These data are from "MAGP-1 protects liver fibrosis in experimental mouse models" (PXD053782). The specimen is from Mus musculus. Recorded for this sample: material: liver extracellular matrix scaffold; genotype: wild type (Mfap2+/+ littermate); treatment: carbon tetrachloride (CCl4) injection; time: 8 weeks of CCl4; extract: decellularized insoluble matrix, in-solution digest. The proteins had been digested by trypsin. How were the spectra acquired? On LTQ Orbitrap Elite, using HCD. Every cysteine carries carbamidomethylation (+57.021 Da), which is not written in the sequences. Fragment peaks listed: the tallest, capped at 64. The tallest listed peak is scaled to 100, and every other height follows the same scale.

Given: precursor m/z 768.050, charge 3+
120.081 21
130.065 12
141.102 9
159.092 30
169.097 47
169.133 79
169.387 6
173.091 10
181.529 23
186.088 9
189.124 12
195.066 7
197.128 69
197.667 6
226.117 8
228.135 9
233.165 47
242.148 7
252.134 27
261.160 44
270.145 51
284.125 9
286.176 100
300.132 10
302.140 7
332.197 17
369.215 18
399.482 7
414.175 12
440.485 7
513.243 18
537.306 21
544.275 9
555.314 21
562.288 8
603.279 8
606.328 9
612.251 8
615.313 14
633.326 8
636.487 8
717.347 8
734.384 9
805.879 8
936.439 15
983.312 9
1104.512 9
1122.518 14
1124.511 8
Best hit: LFATEATSDWLNANNVPATPVA
How sure: strong, 90%
Explained intensity: 80%
Protein: Carbamoyl-phosphate synthase [ammonia], mitochondrial (Cps1, Q8C196)
Position in protein: 1388-1409
Species: Mus musculus
Measured neutral mass: 2301.128 Da
Specificity: one end was not made by the enzyme
Fragment assignments:
- immonium F, 120.081
- internal PA-CO, 141.102
- immonium W, 159.092
- internal PA, 169.097
- internal VP-CO, 169.133
- internal AT, 173.091
- internal NA, 186.088
- y2, 189.124
- internal VP, 197.128
- internal LN, 228.135
- a2, 233.165
- internal PAT-H2O, 252.134
- b2, 261.160
- internal PAT, 270.145
- y3, 286.176
- internal NAN, 300.132
- b3, 332.197
- y4-H2O, 369.215
- internal NANN, 414.175
- y6-H2O, 537.306
- b5-H2O, 544.275
- y6, 555.314
- b5, 562.288
- b6-H2O, 615.313
- b6, 633.326
- b9, 936.439
- b10-H2O, 1104.512
- b10, 1122.518